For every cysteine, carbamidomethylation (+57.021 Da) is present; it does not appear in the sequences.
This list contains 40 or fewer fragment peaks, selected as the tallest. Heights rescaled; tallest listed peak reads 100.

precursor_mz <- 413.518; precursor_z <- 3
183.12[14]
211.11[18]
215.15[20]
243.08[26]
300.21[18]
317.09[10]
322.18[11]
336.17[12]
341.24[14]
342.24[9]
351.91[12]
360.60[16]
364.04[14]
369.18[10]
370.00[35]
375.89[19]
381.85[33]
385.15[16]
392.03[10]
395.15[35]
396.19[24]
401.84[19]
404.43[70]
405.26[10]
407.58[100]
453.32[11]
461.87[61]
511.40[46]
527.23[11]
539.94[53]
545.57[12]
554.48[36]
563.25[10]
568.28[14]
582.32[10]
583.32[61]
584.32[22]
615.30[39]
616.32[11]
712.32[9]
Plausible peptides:
  CGVCGHDLAHL | 0.99
Calculated monoisotopic mass: 1237.5332 Da; Matched intensity: 43%; Bond coverage: 7 of 10; Precursor neutral mass: 1237.532 Da; Order taken from the database: G5-H6, L8-H10
Assigned peaks:
317.09	b3
322.18	y3-H2O
336.17	b6²⁺
370.00	b10³⁺
381.85	y7²⁺
407.58	parent-H2O³⁺
453.32	y4
461.87	y8²⁺
511.40	y9²⁺
539.94	y10²⁺
554.48	b10²⁺
568.28	y5

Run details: Experimental condition: run type: standard; material: synthetic tryptic peptide pool. The measurements used Orbitrap Fusion ETD as the mass spectrometer and CID for fragmentation. Fragment tolerance: 0.5 m/z. No biological sample was used; the peptides were synthesised.